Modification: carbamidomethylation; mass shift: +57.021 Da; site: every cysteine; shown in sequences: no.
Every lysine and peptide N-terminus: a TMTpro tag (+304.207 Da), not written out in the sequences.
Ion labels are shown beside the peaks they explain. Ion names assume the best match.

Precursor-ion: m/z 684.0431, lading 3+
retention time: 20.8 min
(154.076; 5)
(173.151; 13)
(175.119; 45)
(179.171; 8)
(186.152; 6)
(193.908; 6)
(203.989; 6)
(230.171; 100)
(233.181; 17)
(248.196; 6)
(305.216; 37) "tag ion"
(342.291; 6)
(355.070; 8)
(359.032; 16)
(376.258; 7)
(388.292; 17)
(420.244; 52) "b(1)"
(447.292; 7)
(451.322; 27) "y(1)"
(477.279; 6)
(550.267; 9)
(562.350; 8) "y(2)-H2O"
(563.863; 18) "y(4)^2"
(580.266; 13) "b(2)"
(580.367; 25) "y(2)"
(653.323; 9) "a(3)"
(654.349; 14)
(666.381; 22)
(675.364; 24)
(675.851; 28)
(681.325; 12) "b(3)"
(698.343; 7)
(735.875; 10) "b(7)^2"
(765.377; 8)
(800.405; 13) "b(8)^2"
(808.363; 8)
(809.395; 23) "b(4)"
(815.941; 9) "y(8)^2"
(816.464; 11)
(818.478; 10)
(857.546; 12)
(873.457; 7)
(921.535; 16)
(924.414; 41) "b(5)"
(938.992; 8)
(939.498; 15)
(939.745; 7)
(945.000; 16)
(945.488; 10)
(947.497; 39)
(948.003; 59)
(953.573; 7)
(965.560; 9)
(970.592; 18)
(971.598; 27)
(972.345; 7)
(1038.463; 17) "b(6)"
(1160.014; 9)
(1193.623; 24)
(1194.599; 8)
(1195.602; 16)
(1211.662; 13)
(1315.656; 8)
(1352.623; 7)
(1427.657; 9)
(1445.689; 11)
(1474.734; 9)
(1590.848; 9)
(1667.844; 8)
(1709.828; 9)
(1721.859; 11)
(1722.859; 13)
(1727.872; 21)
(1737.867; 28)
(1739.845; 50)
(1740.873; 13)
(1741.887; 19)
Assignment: DCTQDNKEK
Match probability: 99%
Formula: C67[13C]21H147N17[15N]6O29S
Monoisotopic mass: 2049.0982 Da
Explained intensity: 24%
Bonds covered: 8 of 8
Taxon: Mus musculus

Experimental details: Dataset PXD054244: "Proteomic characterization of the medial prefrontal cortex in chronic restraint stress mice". The sample material stems from Mus musculus. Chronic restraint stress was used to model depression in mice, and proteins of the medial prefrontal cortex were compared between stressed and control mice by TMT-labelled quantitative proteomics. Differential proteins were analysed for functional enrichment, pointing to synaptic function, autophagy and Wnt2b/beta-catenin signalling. Conditions of this sample: material: medial prefrontal cortex. Proteolytic enzyme: trypsin. Acquisition was done on Orbitrap Fusion Lumos.